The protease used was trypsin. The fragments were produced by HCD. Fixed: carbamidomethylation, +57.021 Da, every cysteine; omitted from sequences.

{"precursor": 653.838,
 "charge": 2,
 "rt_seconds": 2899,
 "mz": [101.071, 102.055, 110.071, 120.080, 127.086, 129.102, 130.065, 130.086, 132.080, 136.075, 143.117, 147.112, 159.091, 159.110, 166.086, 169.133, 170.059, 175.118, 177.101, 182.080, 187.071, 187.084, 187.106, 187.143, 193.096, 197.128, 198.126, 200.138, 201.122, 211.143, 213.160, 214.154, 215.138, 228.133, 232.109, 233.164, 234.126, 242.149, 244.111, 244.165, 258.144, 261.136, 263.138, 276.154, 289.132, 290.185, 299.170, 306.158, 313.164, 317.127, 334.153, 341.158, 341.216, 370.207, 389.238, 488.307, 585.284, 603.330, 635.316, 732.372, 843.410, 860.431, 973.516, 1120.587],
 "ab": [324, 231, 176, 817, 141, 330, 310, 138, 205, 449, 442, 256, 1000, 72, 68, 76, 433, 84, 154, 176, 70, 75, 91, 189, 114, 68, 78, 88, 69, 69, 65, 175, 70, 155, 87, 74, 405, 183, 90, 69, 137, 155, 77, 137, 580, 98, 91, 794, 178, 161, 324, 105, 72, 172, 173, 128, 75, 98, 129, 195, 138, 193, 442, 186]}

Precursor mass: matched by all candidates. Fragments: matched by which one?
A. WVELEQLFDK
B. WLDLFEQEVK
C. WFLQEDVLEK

(C)
The counts of b and y ions that match are 2 for A, 2 for B and 10 for C.

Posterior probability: 99%
What each peak is: 101.07 = Q immonium, 102.06 = E immonium, 120.08 = F immonium, 129.10 = y1-H2O+, 130.09 = y1-NH3+, 147.11 = y1+, 159.09 = W immonium, 258.14 = y2-H2O+, 276.15 = y2+, 306.16 = a2+, 334.15 = b2+, 389.24 = y3+, 488.31 = y4+, 603.33 = y5+, 732.37 = y6+, 843.41 = y7-NH3+, 860.43 = y7+, 973.52 = y8+, 1120.59 = y9+